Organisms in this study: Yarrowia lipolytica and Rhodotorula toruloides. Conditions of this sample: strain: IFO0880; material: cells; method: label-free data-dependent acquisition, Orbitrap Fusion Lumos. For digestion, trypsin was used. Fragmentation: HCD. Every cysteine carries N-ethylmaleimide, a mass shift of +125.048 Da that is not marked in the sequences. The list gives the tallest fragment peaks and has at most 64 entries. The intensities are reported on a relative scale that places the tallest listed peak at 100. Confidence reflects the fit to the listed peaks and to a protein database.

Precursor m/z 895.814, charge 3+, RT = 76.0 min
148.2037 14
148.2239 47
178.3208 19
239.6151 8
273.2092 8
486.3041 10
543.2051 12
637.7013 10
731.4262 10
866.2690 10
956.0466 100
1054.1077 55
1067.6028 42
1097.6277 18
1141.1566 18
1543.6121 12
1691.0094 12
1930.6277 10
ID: TSTDSSPVPGGGHVLLIPIAHYPTLR (toss-up)
Peaks accounted for: 486.3041 = y4 | 956.0466 = y18^2+ | 1054.1077 = y20^2+ | 1067.6028 = y9 | 1097.6277 = y21^2+ | 1141.1566 = y22^2+